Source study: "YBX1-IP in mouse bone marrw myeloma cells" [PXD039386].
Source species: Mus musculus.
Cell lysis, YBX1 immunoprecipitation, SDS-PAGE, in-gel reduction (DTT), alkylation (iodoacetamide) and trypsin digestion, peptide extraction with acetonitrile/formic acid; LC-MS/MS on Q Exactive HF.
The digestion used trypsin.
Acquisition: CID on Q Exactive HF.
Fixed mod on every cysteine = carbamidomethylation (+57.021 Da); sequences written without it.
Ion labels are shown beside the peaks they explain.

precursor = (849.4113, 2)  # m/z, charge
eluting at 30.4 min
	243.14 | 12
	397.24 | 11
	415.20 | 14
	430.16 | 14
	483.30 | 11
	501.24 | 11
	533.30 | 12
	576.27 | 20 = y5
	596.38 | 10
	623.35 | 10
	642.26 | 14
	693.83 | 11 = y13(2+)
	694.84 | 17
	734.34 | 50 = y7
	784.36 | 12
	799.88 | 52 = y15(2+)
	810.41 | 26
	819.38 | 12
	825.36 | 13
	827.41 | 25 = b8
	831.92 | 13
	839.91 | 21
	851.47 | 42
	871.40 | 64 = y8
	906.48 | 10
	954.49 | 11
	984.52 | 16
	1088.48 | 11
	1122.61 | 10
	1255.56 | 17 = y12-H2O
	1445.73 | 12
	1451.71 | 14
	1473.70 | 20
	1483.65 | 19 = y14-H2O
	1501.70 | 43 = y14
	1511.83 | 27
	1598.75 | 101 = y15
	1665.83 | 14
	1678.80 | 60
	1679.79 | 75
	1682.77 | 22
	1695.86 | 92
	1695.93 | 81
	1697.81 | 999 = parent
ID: VPDLSDSIHSANASER (90%)
Modifications: none; Elemental formula: C69H112N22O28; Calculated monoisotopic mass: 1696.8016 Da; Precursor mass error: +3.8 ppm; Intensity explained: 65%; Backbone bonds with an ion: 6 of 15; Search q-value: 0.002; Source protein: Tight junction protein 1 (Tjp1, P39447); Protein's organism: Mus musculus; Precursor neutral mass: 1696.808 Da; Specificity: one end was not made by the enzyme; Stretches of unproven order: L4-I8, S10-A11, N12-R16